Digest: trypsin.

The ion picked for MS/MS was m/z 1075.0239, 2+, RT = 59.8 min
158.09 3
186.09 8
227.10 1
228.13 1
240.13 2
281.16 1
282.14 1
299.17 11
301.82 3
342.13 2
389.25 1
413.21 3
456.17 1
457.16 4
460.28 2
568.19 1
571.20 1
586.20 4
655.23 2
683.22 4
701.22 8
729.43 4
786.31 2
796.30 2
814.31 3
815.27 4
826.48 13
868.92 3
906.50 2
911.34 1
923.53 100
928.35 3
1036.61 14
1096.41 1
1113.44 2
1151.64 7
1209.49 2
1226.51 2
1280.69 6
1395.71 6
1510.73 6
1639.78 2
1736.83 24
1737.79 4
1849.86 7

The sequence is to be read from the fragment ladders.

From precursor m/z 1075.0239 and charge 2+, the neutral mass comes to 2148.033 Da.

Series: y; read from: C-terminus; start: water plus a proton (19.018):
y? 389.25: +370.23 = a gap (residues unknown)
y? 460.28: +71.03 = A
y? 729.43: +269.15 = a gap (residues unknown)
y? 826.48: +97.05 = P
y? 923.53: +97.05 = P
y? 1036.61: +113.08 = L/I
y? 1151.64: +115.03 = D
y? 1280.69: +129.05 = E
y? 1395.71: +115.02 = D
y? 1510.73: +115.02 = D
y? 1639.78: +129.05 = E
y? 1736.83: +97.05 = P
Delta (MH+ - last y): 412.21 = a gap (residues unknown)

b series | from N-terminus | start H+ (1.007):
b2 186.09: +185.08 = a gap consistent with A + N, or G + Q
b3 299.17: +113.08 = L/I
b4 413.21: +114.04 = N
b? 1113.44: +700.23 = a gap (residues unknown)
b? 1226.51: +113.07 = L/I

What the steps support is (185.08 Da)LNPEDDEDLPP(269.15 Da)A(370.23 Da); they leave the rest open. Leu and Ile weigh the same, so both are written L.

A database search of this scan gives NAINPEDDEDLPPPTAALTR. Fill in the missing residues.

NA accounts for the 185.08 gap (calc. 185.080).
PTA accounts for the 269.15 gap (calc. 269.138).
LTR accounts for the 370.23 gap (calc. 370.233).
Total: 2148.033 Da calculated, 2148.033 Da from the precursor.

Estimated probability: 99%
What each peak is:
- 389.25: y3 +LTR
- 460.28: y4 +A
- 729.43: y7 +PTA
- 826.48: y8 +P
- 923.53: y9 +P
- 1036.61: y10 +L
- 1151.64: y11 +D
- 1280.69: y12 +E
- 1395.71: y13 +D
- 1510.73: y14 +D
- 1639.78: y15 +E
- 1736.83: y16 +P
- 868.92: y16(2+)
- 186.09: b2 +NA
- 299.17: b3 +I
- 413.21: b4 +N
- 1113.44: b10
- 1226.51: b11 +L
- 906.50: y9-NH3
- 281.16: b3-H2O
- 282.14: b3-NH3
- 1096.41: b10-NH3
- 1209.49: b11-NH3
- 227.10: int(PE)
- 228.13: int(IN)
- 342.13: int(PED)
- 456.17: int(NPED)
- 457.16: int(PEDD)
- 586.20: int(PEDDE)
- 701.22: int(PEDDED)